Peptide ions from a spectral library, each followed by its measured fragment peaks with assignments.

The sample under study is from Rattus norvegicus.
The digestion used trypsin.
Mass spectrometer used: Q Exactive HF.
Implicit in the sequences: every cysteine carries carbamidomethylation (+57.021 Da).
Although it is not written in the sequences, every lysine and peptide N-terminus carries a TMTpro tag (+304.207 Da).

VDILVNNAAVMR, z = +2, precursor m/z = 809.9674
1618.927/100 precursor
1601.900/3
1510.865/2
1488.795/10
1461.803/76
1457.790/70
1443.778/13
1440.767/9
1389.766/4
1386.755/4
1350.726/1
1314.721/3
1215.651/15 y11
1214.707/2 b9
1198.624/2 y11-NH3
1143.670/6 b8
1100.625/25 y10
1083.600/1 y10-NH3
1072.632/4 b7
987.541/8 y9
958.590/2 b6
874.456/6 y8
844.546/6 b5
836.485/4
800.964/1 precursor-H2O^2+
775.388/4 y7
758.361/2 y7-NH3
745.478/11 b4
668.394/2
661.345/2 y6
644.319/2 y6-NH3
632.394/5 b3
604.397/1 a3
547.303/2 y5
519.310/11 b2
476.265/1 y4
451.320/4
440.283/1
422.777/2
418.298/1
404.283/6 b1
376.288/4 a1
348.257/2
323.225/4
305.214/5 tag ion
289.133/2 y2-NH3
233.180/3
232.177/2
230.170/4
229.093/1
226.119/1
204.087/1
175.119/8 y1
158.092/1 y1-NH3
138.055/3
136.076/2
120.081/3
110.071/4
Confidence: confident, 99%

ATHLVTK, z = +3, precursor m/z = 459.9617
1376.807/1
1221.755/2
1219.674/3
1217.738/1
1215.664/2
1054.532/2
994.575/1
909.547/1 b6-H2O
826.509/3 b5
798.515/2 a5
764.520/8 y4
727.442/12 b4
699.447/5 a4
651.436/33 y3
650.433/2
633.425/2 y3-H2O
614.357/90 b3
613.355/2
596.347/13 b3-H2O
586.363/56 a3
570.332/8
568.353/5
562.352/1
552.367/52 y2
552.356/2
551.365/3
546.356/2
542.336/6
534.357/2 y2-H2O
526.342/1
508.341/2
477.299/72 b2
476.317/2
476.296/3
475.320/1
451.319/19 y1
449.306/5 a2
433.273/10
418.298/2
395.242/1
393.277/1
391.228/2
388.288/3
376.251/18 b1
375.248/1
352.198/1 internal THL
348.256/3 a1
323.225/3
307.181/3
305.214/7 tag ion
293.183/2
251.150/2 internal HL
239.114/2 internal TH
233.180/3
232.177/2
230.170/5
223.155/2 internal HL-CO
213.160/1 internal LV
211.119/2 internal TH-CO
185.165/5 internal LV-CO
175.119/2
111.055/4
110.071/100 Imm-H
Confidence: confident, 99%